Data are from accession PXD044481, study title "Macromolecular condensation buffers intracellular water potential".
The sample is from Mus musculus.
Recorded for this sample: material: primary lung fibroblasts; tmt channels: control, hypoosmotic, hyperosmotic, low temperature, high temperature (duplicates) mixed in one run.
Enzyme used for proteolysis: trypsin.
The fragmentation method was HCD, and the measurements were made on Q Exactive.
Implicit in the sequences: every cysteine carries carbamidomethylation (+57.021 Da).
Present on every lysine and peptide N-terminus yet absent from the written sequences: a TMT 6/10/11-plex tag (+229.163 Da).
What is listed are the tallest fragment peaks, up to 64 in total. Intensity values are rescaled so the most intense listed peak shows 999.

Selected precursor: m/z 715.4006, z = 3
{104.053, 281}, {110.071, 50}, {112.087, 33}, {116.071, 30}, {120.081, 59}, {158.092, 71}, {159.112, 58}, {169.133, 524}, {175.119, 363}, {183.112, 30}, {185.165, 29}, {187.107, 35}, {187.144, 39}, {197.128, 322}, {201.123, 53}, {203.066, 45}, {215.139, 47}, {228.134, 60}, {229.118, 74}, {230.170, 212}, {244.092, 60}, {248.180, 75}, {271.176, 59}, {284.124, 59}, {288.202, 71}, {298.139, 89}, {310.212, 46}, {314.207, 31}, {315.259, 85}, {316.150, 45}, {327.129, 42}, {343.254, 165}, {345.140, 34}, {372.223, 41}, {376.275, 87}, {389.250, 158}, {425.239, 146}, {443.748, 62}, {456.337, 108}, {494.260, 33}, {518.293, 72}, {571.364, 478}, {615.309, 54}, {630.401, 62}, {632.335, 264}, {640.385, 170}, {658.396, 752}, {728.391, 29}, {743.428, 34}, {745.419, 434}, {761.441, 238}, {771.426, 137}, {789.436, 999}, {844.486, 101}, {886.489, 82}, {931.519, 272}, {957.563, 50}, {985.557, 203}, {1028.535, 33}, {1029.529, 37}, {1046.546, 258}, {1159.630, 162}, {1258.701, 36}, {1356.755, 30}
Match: ILDSMPVLDSVLNETLR [0.99]
Monoisotopic mass: 2143.1761 Da
Intensity explained: 93%
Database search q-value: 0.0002
Source protein: Prostacyclin synthase (Ptgis, O35074)
Position in protein: 335-351
Taxon: Mus musculus
Stretches of unproven order: none
Annotated peaks: 104.053 -> Imm-M; 112.087 -> Imm-R-NH3; 158.092 -> y1-NH3; 159.112 -> internal SV-CO; 169.133 -> internal PV-CO; 175.119 -> y1; 187.107 -> internal SV; 187.144 -> internal TL-CO; 197.128 -> internal PV; 201.123 -> internal LD-CO; 203.066 -> internal DS; 215.139 -> internal TL; 228.134 -> internal LN; 229.118 -> internal LD; 230.170 -> whole tag; 244.092 -> internal NE; 271.176 -> y2-NH3; 288.202 -> y2; 298.139 -> internal LDS-H2O; 310.212 -> internal PVL; 315.259 -> a1; 316.150 -> internal LDS; 327.129 -> internal NET-H2O; 343.254 -> b1; 345.140 -> internal NET; 372.223 -> y3-NH3; 389.250 -> y3; 425.239 -> internal PVLD; 456.337 -> b2; 518.293 -> y4; 571.364 -> b3; 615.309 -> y5-NH3; 630.401 -> a4; 632.335 -> y5; 640.385 -> b4-H2O; 658.396 -> b4; 728.391 -> y6-NH3; 745.419 -> y6; 761.441 -> a5; 771.426 -> b5-H2O; 789.436 -> b5; 844.486 -> y7; 886.489 -> b6; 931.519 -> y8; 957.563 -> a7; 985.557 -> b7; 1028.535 -> y9-H2O; 1029.529 -> y9-NH3; 1046.546 -> y9; 1159.630 -> y10; 1258.701 -> y11